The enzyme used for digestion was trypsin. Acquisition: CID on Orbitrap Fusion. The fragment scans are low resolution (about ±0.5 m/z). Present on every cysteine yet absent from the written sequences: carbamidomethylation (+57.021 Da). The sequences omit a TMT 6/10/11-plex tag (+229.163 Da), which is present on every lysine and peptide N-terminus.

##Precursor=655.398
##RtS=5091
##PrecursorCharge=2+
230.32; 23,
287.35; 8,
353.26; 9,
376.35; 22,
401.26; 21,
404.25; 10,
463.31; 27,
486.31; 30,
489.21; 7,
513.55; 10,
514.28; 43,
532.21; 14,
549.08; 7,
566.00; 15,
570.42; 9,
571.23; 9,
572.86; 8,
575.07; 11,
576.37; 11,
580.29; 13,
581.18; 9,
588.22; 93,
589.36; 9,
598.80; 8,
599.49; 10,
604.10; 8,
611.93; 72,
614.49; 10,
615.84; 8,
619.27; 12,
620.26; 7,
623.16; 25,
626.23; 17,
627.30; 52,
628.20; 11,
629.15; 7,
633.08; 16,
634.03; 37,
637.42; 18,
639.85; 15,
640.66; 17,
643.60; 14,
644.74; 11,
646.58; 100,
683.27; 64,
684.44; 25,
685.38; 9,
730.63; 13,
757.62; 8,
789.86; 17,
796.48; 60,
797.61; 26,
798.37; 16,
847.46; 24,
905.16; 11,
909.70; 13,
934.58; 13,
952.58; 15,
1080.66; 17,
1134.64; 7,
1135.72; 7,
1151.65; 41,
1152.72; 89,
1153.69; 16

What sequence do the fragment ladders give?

Given a precursor m/z of 655.398 and a charge of 2+, the neutral mass equals 1308.781 Da.

Take water plus a proton (19.018) as the start and read the y series from the C-terminus:
y1 376.35: +357.33 = K(+229.16)
y2 463.31: +86.96 = S
y3 626.23: +162.92 = Y
y4 683.27: +57.04 = G
y5 796.48: +113.21 = L/I
y6 909.70: +113.22 = L/I
From: last y ion; to: whole peptide (MH+); difference: 400.09 = possibly G + N, after taking off the terminal +229.16 (order not shown)

The b-ion series, read from the N-terminus, with a start of 1.007 (one proton):
b2 401.26: +400.25 = possibly G + N, after taking off the terminal +229.16 (order not shown)
b3 514.28: +113.02 = L/I
b4 627.30: +113.02 = L/I
b6 847.46: +220.16 = possibly G + Y (order not shown)
b7 934.58: +87.12 = S
From the last b ion to the whole peptide (MH+, less water): 357.20 = K(+229.16)

Result: <400.25>LLGYSK, incomplete where a mass is shown. L stands for leucine or isoleucine, which have the same mass.

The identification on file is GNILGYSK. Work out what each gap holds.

400.25: [TMT6plex]-GN, 400.227 by calculation
The peptide's calculated mass is 1308.781 Da.

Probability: 99%
Peak identities: {"y1": 376.35, "b2": 401.26, "y2": 463.31, "a3": 486.31, "b3": 514.28, "y3": 626.23, "b4": 627.30, "b4 iso1": 628.20, "p-H2O++": 646.58, "y4": 683.27, "y5": 796.48, "y5 iso1": 797.61, "b6": 847.46, "y6": 909.70, "b7": 934.58}